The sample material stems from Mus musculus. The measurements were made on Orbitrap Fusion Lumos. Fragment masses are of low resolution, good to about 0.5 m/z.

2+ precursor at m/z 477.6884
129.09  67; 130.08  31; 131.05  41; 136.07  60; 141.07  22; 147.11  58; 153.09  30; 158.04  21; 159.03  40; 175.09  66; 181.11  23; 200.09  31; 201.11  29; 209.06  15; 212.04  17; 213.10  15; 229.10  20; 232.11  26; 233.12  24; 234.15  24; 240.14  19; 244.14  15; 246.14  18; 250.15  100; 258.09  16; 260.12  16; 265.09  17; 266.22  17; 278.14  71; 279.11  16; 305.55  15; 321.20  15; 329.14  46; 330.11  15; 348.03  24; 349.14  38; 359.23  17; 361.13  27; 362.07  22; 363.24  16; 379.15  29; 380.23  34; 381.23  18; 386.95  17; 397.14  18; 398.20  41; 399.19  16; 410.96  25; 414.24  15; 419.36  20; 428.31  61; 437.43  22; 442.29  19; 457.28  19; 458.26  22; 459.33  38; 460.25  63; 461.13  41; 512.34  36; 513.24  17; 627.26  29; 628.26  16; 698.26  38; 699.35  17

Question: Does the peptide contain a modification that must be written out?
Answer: Yes. Modification list: phosphorylation on S6.

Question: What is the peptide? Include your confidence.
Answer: ASADNS[Phospho]PGR [confident, 99%]

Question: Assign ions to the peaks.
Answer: 131.05: a2, 141.07: b2-H2O, 158.04: y1-NH3, 159.03: b2, 175.09: y1, 212.04: b3-H2O, 232.11: y2, 329.14: y3, 398.20: y4-H3PO4, 428.31: p-H3PO4++, 442.29: y8++ or b5-NH3, 459.33: b5, 512.34: y5-H3PO4, 513.24: y5-H3PO4 isotope, 627.26: y6-H3PO4, 698.26: y7-H3PO4, 699.35: y7-H3PO4 isotope

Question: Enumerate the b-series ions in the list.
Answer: b2 and b5.

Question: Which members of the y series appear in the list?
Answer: y1, y2 and y3.

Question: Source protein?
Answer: Rho GTPase-activating protein 39 (Arhgap39, P59281), residues 118 to 126.

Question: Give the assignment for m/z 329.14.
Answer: For m/z 329.14, the assignment is y3: the last 3 residues (PGR), charge 1+.